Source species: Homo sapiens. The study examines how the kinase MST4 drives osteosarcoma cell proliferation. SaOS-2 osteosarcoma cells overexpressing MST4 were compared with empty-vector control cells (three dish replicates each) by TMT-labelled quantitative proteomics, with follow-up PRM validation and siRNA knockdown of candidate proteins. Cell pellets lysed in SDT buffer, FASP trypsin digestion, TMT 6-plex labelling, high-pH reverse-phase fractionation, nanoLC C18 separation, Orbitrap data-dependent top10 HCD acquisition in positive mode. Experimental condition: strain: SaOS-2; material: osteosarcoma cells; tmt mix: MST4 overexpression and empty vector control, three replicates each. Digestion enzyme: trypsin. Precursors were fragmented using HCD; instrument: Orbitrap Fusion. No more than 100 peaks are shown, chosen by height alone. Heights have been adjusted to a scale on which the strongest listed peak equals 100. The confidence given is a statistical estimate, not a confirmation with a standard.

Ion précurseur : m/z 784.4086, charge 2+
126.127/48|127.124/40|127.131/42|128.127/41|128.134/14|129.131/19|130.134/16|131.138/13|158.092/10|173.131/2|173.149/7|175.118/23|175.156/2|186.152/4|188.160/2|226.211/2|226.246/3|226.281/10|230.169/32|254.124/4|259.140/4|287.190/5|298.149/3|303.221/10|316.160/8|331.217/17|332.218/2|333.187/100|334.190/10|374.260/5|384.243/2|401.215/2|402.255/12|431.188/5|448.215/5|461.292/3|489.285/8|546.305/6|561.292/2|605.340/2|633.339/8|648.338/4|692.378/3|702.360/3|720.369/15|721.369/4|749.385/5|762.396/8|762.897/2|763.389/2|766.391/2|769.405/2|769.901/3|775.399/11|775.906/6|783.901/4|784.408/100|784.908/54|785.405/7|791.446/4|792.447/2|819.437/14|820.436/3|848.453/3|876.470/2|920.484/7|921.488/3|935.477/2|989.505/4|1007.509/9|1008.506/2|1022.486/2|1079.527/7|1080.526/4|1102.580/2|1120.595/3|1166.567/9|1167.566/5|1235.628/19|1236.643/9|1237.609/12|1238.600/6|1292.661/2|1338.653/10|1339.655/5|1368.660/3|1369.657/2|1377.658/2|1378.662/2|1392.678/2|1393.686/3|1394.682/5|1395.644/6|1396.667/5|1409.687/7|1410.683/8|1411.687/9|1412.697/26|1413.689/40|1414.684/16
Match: [TMT6plex]-TASGSSVTSLDGTR (confident)
Calculated monoisotopic mass: 1566.8052 Da
Mass error: -1.6 ppm
Share of listed intensity explained: 78%
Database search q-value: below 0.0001
Neutral mass: 1566.803 Da
Fragment annotation: 175.118 y1 +R, 333.187 y3 +GT, 448.215 y4 +D, 561.292 y5 +L, 648.338 y6 +S, 749.385 y7 +T, 848.453 y8 +V, 935.477 y9 +S, 1079.527 y11 +GS, 1166.567 y12 +S, 1237.609 y13 +A, 331.217 b1 +[TMT6plex]-T, 402.255 b2 +A, 489.285 b3 +S, 546.305 b4 +G, 633.339 b5 +S, 720.369 b6 +S, 819.437 b7 +V, 920.484 b8 +T, 1007.509 b9 +S, 1120.595 b10 +L, 1235.628 b11 +D, 1292.661 b12 +G, 1393.686 b13 +T, 158.092 y1-NH3, 259.140 y2-NH3, 316.160 y3-NH3, 431.188 y4-NH3, 384.243 b2-H2O, 702.360 b6-H2O, 989.505 b9-H2O, 1102.580 b10-H2O, 303.221 a1, 374.260 a2, 461.292 a3, 605.340 a5, 692.378 a6, 791.446 a7, 775.399 precursor-H2O^2, 784.408 precursor^2, 230.169 cleaved tag, 126.127 reporter ion, 127.124 reporter ion, 127.131 reporter ion, 128.127 reporter ion, 128.134 reporter ion, 129.131 reporter ion, 130.134 reporter ion, 131.138 reporter ion, 332.218 b1+i, 334.190 y3+i, 721.369 b6+i, 775.906 precursor-H2O^2+i, 784.908 precursor^2+i, 785.405 precursor^2+2i, 792.447 a7+i, 820.436 b7+i, 921.488 b8+i, 1008.506 b9+i, 1080.526 y11+i, 1167.566 y12+i, 1394.682 b13+i